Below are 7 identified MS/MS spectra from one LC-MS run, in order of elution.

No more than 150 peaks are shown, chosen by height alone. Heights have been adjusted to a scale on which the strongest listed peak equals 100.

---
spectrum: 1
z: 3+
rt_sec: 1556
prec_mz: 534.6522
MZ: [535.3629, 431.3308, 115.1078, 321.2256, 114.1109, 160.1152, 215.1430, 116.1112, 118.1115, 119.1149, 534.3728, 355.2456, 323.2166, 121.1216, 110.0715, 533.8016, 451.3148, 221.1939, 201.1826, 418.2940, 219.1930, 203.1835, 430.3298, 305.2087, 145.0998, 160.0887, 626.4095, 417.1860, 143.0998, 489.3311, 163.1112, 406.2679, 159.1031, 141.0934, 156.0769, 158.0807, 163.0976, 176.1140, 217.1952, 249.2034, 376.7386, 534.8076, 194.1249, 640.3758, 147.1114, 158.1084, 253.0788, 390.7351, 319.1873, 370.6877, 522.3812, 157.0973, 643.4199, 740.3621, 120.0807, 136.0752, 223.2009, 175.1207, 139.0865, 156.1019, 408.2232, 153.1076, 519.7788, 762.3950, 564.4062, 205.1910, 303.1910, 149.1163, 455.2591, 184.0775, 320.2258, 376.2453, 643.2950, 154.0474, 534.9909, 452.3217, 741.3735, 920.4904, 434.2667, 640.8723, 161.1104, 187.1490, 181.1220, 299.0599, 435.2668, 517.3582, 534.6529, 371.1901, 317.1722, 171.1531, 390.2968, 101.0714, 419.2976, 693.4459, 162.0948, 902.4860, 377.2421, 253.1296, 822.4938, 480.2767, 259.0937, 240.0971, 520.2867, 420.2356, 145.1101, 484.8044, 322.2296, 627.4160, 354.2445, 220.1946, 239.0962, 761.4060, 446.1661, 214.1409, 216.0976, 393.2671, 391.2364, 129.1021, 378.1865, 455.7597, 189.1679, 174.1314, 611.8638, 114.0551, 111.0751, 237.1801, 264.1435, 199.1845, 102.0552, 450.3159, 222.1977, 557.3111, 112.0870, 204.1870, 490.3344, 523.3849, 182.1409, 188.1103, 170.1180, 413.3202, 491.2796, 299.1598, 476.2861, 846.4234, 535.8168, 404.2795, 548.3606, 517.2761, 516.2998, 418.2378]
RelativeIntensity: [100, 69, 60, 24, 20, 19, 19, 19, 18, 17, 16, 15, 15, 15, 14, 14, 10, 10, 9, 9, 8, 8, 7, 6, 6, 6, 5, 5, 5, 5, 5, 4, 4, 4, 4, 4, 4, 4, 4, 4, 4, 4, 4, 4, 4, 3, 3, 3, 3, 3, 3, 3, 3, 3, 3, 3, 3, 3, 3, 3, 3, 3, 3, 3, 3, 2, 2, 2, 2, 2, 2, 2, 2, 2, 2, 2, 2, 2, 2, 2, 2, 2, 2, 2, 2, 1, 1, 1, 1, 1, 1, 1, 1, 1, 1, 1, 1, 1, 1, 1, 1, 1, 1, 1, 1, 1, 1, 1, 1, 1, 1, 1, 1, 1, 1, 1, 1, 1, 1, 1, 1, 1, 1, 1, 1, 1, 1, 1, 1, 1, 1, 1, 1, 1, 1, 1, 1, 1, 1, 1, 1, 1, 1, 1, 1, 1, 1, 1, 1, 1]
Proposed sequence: [+304.2054]-LAPGHEEIK[+304.2054] (confidence 0.90)
Monoisotopic mass: 1600.9398 Da | Error: -3.1 ppm | Cleavages seen: 7 of 8
Fragment ions:
ion	m/z
E immonium	102.0552
H immonium	110.0715
H immonium iso1	111.0751
tag reporter	114.1109
tag reporter	115.1078
tag reporter	116.1112
tag reporter	118.1115
tag reporter	119.1149
tag reporter	121.1216
a1+	390.2968
b5++	390.7351
b5++ iso1	391.2364
b1+	418.2940
b1+ iso1	419.2976
y1+	451.3148
y1+ iso1	452.3217
b6++	455.2591
b6++ iso1	455.7597
y5++	480.2767
b2+	489.3311
b2+ iso1	490.3344
b7++	519.7788
parent+++	534.6529
parent+++ iso1	534.9909
y7++	557.3111
y2+	564.4062
b4+	643.4199
y3+	693.4459
y4+	822.4938

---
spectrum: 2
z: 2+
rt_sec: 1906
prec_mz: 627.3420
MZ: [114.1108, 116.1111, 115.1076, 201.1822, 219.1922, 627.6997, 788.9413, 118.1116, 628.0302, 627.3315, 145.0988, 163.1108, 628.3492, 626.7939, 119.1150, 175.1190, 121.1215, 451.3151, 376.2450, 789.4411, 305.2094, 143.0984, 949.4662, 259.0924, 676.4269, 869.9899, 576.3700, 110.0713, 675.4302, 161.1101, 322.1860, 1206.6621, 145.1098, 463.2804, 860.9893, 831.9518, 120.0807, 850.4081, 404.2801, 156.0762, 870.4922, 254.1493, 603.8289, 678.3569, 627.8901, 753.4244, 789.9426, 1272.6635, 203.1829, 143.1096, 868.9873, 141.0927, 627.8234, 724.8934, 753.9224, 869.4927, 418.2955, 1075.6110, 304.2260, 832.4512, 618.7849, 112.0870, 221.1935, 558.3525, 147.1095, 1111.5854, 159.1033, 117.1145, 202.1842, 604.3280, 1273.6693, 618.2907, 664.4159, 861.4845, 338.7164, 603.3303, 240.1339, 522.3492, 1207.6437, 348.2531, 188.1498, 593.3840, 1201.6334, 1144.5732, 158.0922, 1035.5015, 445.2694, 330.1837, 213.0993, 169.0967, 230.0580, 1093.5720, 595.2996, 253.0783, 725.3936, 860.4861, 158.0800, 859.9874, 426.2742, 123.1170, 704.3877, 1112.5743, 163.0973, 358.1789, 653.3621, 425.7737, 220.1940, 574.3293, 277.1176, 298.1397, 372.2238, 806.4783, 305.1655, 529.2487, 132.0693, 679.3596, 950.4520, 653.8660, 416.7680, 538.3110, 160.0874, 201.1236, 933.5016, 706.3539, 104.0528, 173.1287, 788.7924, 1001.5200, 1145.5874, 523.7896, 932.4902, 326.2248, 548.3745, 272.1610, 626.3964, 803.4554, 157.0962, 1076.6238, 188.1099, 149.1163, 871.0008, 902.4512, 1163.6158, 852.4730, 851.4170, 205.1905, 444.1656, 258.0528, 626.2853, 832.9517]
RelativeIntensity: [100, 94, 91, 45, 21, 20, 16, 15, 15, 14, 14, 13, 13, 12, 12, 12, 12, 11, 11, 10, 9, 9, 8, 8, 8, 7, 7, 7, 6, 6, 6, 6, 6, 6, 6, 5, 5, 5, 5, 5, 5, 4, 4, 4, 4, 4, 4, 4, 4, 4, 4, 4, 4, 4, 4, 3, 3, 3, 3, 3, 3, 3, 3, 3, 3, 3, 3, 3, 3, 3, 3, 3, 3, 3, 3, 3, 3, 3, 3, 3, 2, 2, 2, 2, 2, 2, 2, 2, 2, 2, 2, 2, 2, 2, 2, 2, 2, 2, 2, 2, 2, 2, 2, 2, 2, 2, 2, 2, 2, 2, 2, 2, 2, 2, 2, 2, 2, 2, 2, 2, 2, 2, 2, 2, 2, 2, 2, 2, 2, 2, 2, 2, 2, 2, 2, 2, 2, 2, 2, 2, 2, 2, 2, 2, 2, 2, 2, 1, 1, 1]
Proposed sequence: [+304.2054]-VGDQVEFR (confidence 0.90)
Monoisotopic mass: 1252.6719 Da | Error: -1.9 ppm | Cleavages seen: 6 of 7
Fragment ions:
ion	m/z
R-NH3 immonium	112.0870
tag reporter	114.1108
tag reporter	115.1076
tag reporter	116.1111
tag reporter	117.1145
tag reporter	118.1116
tag reporter	119.1150
tag reporter	121.1215
y1-NH3+	158.0922
y1+	175.1190
y2-NH3+	305.1655
y2+	322.1860
b1+	404.2801
y5+	678.3569
y5+ iso1	679.3596
b4+	704.3877
b5+	803.4554
y7+	850.4081
y7+ iso1	851.4170
b6+	932.4902
b6+ iso1	933.5016

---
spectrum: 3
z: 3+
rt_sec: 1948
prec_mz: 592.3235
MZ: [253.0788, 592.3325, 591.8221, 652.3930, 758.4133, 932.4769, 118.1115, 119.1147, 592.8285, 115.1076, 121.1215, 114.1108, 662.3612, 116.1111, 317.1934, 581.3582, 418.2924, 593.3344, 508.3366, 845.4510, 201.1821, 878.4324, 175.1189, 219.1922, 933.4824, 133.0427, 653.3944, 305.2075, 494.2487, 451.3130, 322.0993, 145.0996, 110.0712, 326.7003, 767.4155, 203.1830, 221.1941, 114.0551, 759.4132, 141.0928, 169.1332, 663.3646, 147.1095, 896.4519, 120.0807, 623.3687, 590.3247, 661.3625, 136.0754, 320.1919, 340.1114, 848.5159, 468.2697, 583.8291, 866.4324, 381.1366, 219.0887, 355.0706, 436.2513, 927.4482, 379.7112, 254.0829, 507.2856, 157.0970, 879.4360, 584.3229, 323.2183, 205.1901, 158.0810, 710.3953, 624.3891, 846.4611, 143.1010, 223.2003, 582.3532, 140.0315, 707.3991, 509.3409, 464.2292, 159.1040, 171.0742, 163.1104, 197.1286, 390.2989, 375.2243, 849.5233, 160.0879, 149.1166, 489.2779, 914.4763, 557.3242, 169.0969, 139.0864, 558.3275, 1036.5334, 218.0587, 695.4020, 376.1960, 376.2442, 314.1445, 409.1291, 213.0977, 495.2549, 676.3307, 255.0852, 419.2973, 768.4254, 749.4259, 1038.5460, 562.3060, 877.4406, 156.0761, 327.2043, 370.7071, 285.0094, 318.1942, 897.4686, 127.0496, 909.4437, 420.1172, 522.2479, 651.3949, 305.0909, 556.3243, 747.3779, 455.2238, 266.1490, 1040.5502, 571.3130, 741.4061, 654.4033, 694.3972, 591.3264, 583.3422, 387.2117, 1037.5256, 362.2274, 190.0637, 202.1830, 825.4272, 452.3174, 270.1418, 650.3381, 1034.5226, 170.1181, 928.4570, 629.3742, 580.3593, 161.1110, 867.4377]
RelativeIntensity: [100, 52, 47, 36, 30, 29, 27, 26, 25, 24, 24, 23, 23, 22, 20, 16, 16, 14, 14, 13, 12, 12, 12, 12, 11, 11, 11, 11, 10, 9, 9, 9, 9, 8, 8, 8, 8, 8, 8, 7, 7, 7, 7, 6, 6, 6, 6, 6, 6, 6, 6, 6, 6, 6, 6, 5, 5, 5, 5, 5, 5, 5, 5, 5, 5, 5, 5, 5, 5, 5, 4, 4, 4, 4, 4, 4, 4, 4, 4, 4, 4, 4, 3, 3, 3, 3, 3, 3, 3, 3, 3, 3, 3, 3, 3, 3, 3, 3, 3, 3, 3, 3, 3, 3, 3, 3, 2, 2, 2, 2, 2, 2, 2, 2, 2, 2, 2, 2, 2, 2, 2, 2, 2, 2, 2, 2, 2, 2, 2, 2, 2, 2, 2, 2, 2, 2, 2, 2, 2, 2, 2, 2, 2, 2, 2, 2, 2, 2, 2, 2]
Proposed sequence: [+304.2054]-IYAPVC[+57.0215]GSDGK[+304.2054] (confidence 0.99)
Monoisotopic mass: 1773.9545 Da | Error: -3.3 ppm | Cleavages seen: 9 of 10
Fragment ions:
ion	m/z
tag reporter	114.1108
tag reporter	115.1076
tag reporter	116.1111
tag reporter	118.1115
tag reporter	119.1147
tag reporter	121.1215
C(cam) immonium	133.0427
Y immonium	136.0754
a1+	390.2989
b1+	418.2924
b1+ iso1	419.2973
y1+	451.3130
y1+ iso1	452.3174
y6-H2O++	455.2238
y6++	464.2292
y2+	508.3366
y2+ iso1	509.3409
b2+	581.3582
y3+	623.3687
b3+	652.3930
b3+ iso1	653.3944
b3+ iso2	654.4033
y4+	710.3953
y5+	767.4155
y5+ iso1	768.4254
b5+	848.5159
b5+ iso1	849.5233
y6-H2O+	909.4437
y6+	927.4482
y6+ iso1	928.4570

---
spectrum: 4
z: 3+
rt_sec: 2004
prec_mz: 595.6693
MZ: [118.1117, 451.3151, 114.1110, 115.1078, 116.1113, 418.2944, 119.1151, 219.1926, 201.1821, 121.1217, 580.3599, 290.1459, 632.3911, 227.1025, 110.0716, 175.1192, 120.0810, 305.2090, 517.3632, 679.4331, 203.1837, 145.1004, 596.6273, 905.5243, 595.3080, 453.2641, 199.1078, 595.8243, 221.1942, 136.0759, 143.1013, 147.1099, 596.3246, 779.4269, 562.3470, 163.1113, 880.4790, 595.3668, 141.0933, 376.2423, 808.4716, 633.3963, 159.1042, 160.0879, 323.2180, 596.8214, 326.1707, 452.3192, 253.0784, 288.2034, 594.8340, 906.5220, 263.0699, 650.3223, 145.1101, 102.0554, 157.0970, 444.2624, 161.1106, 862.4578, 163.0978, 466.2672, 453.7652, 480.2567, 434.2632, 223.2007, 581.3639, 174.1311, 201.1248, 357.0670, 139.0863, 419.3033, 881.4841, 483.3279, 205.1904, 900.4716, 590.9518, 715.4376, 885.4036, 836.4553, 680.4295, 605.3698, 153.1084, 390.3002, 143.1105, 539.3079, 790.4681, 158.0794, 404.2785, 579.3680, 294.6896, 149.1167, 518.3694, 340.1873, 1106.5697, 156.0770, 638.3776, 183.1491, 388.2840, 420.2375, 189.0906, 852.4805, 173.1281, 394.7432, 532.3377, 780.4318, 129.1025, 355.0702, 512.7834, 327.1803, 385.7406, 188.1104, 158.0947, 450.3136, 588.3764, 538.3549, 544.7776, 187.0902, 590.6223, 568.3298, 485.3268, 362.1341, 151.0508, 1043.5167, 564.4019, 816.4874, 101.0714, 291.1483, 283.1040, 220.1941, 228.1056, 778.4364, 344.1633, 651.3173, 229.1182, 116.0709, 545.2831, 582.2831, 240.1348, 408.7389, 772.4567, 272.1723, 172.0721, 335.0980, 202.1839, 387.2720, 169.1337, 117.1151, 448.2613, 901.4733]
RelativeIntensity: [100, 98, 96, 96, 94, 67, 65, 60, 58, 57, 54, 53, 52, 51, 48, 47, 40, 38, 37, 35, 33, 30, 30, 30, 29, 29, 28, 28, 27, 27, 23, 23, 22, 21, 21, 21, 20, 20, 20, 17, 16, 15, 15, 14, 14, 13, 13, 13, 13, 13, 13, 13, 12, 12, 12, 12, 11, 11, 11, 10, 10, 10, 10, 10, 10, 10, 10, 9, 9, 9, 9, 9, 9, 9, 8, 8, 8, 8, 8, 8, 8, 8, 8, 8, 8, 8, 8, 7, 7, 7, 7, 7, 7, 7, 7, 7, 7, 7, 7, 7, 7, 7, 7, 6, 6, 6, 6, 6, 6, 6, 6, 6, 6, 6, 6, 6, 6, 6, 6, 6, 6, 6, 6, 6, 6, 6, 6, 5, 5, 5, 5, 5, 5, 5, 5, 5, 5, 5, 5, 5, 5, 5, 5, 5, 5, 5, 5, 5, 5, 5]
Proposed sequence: [+304.2054]-LVDM[+15.9949]TPEVEK[+304.2054] (confidence 0.99)
Monoisotopic mass: 1783.9851 Da | Error: +0.5 ppm | Cleavages seen: 9 of 9
Fragment ions:
ion	m/z
E immonium	102.0554
tag reporter	114.1110
tag reporter	115.1078
tag reporter	116.1113
tag reporter	117.1151
tag reporter	118.1117
tag reporter	119.1151
tag reporter	121.1217
internal PEV	326.1707
a1+	390.3002
b1+	418.2944
y5-H2O++	444.2624
y1+	451.3151
y1+ iso1	452.3192
y5++	453.2641
y5++ iso1	453.7652
b2+	517.3632
b2+ iso1	518.3694
y2-H2O+	562.3470
y2+	580.3599
y2+ iso1	581.3639
b3+	632.3911
b3+ iso1	633.3963
y3+	679.4331
b4+	779.4269
b4+ iso1	780.4318
y4-H2O+	790.4681
y4+	808.4716
a5+	852.4805
b5-H2O+	862.4578
b5+	880.4790
b5+ iso1	881.4841
y5+	905.5243
y5+ iso1	906.5220
b7+	1106.5697

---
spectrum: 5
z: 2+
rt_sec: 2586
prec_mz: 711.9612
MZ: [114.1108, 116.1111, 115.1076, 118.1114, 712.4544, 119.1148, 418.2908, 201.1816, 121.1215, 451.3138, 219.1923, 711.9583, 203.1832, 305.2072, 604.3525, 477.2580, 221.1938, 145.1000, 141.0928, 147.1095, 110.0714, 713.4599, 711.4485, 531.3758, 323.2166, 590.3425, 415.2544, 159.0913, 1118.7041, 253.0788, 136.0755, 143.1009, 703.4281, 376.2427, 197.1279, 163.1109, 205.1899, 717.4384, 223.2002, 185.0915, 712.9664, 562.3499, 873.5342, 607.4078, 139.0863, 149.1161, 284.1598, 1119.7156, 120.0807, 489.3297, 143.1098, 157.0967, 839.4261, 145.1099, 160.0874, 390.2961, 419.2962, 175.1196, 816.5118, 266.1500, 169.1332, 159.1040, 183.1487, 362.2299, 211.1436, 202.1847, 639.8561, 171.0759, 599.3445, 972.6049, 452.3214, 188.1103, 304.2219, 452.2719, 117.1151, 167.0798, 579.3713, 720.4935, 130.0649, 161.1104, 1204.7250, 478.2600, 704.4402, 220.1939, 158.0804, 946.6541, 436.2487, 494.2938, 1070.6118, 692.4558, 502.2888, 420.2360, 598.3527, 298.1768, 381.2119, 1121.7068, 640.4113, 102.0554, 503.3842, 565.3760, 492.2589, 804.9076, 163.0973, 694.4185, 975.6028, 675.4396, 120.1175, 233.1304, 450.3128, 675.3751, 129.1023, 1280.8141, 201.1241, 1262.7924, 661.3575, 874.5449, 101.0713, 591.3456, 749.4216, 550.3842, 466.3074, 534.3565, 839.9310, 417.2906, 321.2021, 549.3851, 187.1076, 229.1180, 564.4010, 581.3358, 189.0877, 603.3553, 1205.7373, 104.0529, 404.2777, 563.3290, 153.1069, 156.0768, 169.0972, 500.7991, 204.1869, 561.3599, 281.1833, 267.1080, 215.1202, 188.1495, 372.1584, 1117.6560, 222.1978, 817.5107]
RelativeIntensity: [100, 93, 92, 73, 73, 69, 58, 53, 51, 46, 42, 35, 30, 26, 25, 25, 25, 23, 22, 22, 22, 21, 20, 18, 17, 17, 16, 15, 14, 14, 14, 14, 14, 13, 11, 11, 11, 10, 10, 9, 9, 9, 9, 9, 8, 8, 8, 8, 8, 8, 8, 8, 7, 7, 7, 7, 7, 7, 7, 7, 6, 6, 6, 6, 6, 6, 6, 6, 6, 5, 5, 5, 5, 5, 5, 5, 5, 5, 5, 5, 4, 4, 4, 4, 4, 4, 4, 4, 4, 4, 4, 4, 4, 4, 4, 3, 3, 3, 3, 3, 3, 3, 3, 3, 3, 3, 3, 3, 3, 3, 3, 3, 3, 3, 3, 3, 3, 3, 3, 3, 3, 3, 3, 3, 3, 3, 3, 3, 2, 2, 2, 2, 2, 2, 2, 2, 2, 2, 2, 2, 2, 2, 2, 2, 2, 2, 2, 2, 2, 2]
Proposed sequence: [+304.2054]-GDLLLGVK[+304.2054] (confidence 0.99)
Monoisotopic mass: 1421.9067 Da | Error: +0.8 ppm | Cleavages seen: 7 of 7
Fragment ions:
ion	m/z
tag reporter	114.1108
tag reporter	115.1076
tag reporter	116.1111
tag reporter	117.1151
tag reporter	118.1114
tag reporter	119.1148
tag reporter	120.1175
tag reporter	121.1215
b1+	362.2299
y5++	417.2906
y1+	451.3138
y1+ iso1	452.3214
b2+	477.2580
b2+ iso1	478.2600
y2+	550.3842
a3+	562.3499
b3+	590.3425
b3+ iso1	591.3456
y3+	607.4078
b4+	703.4281
parent++	711.9583
y4+	720.4935
b5+	816.5118
b5+ iso1	817.5107
b6+	873.5342
b6+ iso1	874.5449
y6+	946.6541
b7+	972.6049

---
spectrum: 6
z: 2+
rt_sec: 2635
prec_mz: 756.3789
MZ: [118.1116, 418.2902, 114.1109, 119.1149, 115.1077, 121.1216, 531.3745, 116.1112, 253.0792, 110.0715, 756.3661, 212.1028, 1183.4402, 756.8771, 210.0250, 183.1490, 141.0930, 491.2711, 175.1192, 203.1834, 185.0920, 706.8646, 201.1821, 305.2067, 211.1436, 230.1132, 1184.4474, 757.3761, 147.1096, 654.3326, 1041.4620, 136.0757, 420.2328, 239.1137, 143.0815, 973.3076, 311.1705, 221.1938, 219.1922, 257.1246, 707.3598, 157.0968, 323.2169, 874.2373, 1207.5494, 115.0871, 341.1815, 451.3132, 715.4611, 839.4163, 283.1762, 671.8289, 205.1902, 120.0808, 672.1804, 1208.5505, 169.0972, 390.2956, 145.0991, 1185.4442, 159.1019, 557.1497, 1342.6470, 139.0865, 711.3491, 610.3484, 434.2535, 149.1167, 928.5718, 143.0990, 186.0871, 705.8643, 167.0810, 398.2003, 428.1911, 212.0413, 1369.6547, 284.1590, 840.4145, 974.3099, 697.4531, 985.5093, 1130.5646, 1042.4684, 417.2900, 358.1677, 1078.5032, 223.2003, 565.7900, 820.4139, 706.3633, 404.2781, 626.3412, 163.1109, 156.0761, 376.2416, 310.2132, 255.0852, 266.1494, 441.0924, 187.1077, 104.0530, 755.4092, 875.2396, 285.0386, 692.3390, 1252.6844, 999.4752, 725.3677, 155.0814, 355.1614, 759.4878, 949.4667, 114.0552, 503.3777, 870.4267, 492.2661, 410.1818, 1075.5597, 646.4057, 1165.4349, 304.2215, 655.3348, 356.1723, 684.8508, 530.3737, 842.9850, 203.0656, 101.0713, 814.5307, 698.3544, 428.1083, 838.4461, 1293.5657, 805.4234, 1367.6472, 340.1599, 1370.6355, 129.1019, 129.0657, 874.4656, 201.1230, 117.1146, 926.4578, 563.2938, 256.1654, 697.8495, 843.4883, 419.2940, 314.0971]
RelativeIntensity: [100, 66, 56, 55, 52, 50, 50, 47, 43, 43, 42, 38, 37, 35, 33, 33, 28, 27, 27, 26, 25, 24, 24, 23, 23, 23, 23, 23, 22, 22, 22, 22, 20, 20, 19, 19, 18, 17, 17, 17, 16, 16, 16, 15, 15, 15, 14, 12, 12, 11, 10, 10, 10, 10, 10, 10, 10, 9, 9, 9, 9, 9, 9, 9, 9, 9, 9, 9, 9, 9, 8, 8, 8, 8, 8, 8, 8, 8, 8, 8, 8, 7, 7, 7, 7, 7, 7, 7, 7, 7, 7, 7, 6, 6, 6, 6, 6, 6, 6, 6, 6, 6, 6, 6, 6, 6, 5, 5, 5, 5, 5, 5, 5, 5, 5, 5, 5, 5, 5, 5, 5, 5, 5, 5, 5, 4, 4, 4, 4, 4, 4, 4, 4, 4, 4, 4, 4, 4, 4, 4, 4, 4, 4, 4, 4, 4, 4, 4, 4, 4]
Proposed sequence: [+304.2054]-EEELAQAMMR (confidence 0.90)
Monoisotopic mass: 1510.7427 Da | Error: +0.4 ppm | Cleavages seen: 6 of 9
Fragment ions:
ion	m/z
Q immonium	101.0713
M immonium	104.0530
tag reporter	114.1109
tag reporter	115.1077
tag reporter	116.1112
tag reporter	117.1146
tag reporter	118.1116
tag reporter	119.1149
tag reporter	121.1216
y1+	175.1192
b1+	434.2535
b2+	563.2938
b3+	692.3390
b4+	805.4234
y7+	820.4139
y8+	949.4667
b7+	1075.5597
y9+	1078.5032

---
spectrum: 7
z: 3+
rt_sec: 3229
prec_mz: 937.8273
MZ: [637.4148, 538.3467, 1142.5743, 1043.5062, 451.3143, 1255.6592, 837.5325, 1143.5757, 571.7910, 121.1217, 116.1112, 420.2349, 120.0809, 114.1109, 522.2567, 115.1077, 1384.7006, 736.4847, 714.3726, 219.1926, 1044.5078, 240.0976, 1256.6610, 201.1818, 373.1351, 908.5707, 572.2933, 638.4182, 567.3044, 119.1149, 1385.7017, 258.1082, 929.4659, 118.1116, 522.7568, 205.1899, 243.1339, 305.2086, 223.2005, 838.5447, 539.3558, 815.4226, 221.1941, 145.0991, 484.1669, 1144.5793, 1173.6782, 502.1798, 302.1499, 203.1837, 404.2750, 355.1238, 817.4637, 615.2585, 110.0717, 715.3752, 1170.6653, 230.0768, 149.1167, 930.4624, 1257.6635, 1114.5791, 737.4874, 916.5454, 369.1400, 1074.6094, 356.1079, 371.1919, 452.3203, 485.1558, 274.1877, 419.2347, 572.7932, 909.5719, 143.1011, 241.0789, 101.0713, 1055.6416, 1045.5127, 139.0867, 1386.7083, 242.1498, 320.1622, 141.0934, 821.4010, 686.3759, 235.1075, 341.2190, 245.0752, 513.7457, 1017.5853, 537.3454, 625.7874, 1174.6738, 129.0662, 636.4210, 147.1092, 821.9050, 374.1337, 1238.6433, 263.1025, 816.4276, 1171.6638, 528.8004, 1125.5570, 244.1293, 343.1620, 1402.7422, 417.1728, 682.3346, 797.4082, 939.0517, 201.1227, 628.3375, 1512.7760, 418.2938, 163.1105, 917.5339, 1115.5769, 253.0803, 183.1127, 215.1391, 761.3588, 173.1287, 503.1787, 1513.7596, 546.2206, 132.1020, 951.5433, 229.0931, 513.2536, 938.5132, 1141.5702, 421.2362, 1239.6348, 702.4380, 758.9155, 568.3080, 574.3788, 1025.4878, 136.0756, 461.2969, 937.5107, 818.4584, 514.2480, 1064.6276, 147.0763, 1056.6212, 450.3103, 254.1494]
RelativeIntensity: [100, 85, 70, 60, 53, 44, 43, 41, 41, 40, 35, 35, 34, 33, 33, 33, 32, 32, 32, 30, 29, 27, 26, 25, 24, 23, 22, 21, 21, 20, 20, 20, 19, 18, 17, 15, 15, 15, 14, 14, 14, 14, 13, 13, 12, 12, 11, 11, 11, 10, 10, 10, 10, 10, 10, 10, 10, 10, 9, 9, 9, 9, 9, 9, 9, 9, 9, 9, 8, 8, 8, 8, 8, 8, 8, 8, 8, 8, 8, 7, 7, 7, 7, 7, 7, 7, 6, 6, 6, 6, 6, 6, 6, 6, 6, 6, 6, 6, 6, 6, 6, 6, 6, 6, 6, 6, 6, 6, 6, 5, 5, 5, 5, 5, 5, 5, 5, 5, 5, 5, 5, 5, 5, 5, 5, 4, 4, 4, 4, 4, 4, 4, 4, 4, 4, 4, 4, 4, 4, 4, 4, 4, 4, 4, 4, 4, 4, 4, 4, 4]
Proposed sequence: [+304.2054]-DFFTNNVLEQEDFATVVSK[+304.2054] (confidence 0.99)
Monoisotopic mass: 2810.4588 Da | Error: +0.5 ppm | Cleavages seen: 18 of 18
Fragment ions:
ion	m/z
Q immonium	101.0713
tag reporter	114.1109
tag reporter	115.1077
tag reporter	116.1112
tag reporter	118.1116
tag reporter	119.1149
tag reporter	121.1217
internal TV-CO	173.1287
internal TV-H2O	183.1127
internal TV	201.1227
internal LE-CO	215.1391
internal NN	229.0931
internal DF-CO	235.1075
internal EQ-H2O	240.0976
internal LE	243.1339
internal ED	245.0752
internal EQ	258.1082
internal DF	263.1025
internal FAT-H2O	302.1499
internal FAT	320.1622
internal QED-H2O	355.1238
internal LEQ	371.1919
internal QED	373.1351
b1+	420.2349
b1+ iso1	421.2362
y1+	451.3143
y1+ iso1	452.3203
internal EQED	502.1798
internal EQED iso1	503.1787
y2+	538.3467
b2+	567.3044
b2+ iso1	568.3080
y3+	637.4148
y3+ iso1	638.4182
a3+	686.3759
b3+	714.3726
b3+ iso1	715.3752
y4+	736.4847
y4+ iso1	737.4874
b4-H2O+	797.4082
b4+	815.4226
b4+ iso1	816.4276
y5+	837.5325
y6+	908.5707
y6+ iso1	909.5719
b5+	929.4659
b5+ iso1	930.4624
b6-H2O+	1025.4878
b6+	1043.5062
b6+ iso1	1044.5078
b6+ iso2	1045.5127
y7+	1055.6416
y17-NH3++	1114.5791
b7-NH3+	1125.5570
b7+	1142.5743
b7+ iso1	1143.5757
b7+ iso2	1144.5793
y8+	1170.6653
y8+ iso1	1171.6638
b8-NH3+	1238.6433
b8+	1255.6592
b8+ iso1	1256.6610
b8+ iso2	1257.6635
b9+	1384.7006
b9+ iso1	1385.7017
b9+ iso2	1386.7083
b10+	1512.7760

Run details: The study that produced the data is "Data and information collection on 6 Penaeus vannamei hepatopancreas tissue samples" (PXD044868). The sample analysed here came from Penaeus vannamei. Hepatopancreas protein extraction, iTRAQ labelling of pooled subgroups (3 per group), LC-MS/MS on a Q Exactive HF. Sample details: material: hepatopancreas; treatment: white spot syndrome virus infection; time: 12 h post infection. The peptides come from proteins digested with trypsin. Instrument | Q Exactive HF.